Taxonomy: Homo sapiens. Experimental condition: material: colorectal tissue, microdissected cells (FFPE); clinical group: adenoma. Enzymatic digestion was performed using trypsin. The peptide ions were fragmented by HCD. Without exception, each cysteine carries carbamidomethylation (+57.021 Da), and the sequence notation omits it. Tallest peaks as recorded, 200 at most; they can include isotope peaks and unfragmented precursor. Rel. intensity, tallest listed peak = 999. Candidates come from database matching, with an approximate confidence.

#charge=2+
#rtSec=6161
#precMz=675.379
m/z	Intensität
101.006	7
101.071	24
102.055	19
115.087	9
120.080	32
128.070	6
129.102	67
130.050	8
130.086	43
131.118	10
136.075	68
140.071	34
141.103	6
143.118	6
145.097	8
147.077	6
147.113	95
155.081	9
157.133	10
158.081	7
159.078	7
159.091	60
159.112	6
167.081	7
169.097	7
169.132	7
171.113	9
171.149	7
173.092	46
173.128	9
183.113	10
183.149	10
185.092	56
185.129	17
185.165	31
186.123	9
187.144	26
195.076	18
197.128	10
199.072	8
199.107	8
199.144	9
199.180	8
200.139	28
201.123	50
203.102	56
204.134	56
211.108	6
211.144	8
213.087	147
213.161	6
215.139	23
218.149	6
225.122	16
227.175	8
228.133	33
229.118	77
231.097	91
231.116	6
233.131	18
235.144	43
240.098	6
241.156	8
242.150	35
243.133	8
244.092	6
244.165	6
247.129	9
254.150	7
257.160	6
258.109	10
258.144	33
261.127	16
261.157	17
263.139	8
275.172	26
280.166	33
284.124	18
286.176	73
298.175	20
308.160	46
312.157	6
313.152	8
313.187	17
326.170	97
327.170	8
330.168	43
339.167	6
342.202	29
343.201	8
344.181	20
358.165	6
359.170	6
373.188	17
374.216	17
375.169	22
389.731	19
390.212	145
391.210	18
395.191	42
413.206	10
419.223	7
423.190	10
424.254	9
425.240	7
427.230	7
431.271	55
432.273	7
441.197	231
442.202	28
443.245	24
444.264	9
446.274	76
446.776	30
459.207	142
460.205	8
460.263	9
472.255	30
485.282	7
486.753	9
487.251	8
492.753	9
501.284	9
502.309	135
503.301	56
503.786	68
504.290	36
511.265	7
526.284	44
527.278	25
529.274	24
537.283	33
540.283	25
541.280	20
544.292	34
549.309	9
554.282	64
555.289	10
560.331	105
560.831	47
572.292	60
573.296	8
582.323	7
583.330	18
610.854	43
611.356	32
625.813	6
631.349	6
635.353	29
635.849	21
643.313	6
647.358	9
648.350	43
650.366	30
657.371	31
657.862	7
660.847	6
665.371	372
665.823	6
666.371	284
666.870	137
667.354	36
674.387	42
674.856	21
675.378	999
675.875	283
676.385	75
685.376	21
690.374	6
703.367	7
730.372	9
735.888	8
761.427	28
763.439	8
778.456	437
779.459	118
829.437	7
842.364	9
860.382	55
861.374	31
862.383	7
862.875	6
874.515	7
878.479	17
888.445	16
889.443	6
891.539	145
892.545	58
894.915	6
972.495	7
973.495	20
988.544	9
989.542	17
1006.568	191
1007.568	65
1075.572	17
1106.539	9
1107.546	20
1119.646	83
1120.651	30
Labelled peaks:
147.113 y1
275.172 y2
431.271 y3
502.309 y4
665.371 y5
778.456 y6
389.731 y6^2+
891.539 y7
446.274 y7^2+
1006.568 y8
503.786 y8^2+
1119.646 y9
560.331 y9^2+
610.854 y10^2+
231.097 b2
344.181 b3
459.207 b4
572.292 b5
685.376 b6
1075.572 b9
129.102 y1-H2O
130.086 y1-NH3
257.160 y2-H2O
258.144 y2-NH3
485.282 y4-NH3
648.350 y5-NH3
761.427 y6-NH3
874.515 y7-NH3
989.542 y8-NH3
213.087 b2-H2O
326.170 b3-H2O
441.197 b4-H2O
554.282 b5-H2O
102.055 a1
203.102 a2
675.378 precursor^2+
187.144 internal TL-CO
197.128 internal TL-H2O
199.180 internal IL-CO
201.123 internal LD-CO
215.139 internal TL
227.175 internal IL
229.118 internal LD
312.157 internal TLD-H2O
330.168 internal TLD
342.202 internal LDI
391.210 internal YAR
504.290 internal LYAR
101.071 imm(Q)
136.075 imm(Y)
327.170 b3-H2O isotope
432.273 y3 isotope
442.202 b4-H2O isotope
446.776 y7^2+ isotope
555.289 b5-H2O isotope
560.831 y9^2+ isotope
573.296 b5 isotope
611.356 y10^2+ isotope
666.371 y5 isotope
675.875 precursor^2+ isotope
779.459 y6 isotope
892.545 y7 isotope
1007.568 y8 isotope
1120.651 y9 isotope
What it could be:
1. ETLDILYARQK [probable]
Modifications: none
Calculated monoisotopic mass: 1348.7351 Da
Intensity explained: 68%
Cleavages seen: 10 of 10
Protein: Citramalyl-CoA lyase, mitochondrial (CLYBL, Q8N0X4)
Protein positions: 218-228
Taxon: Homo sapiens
Order not shown by the fragments: none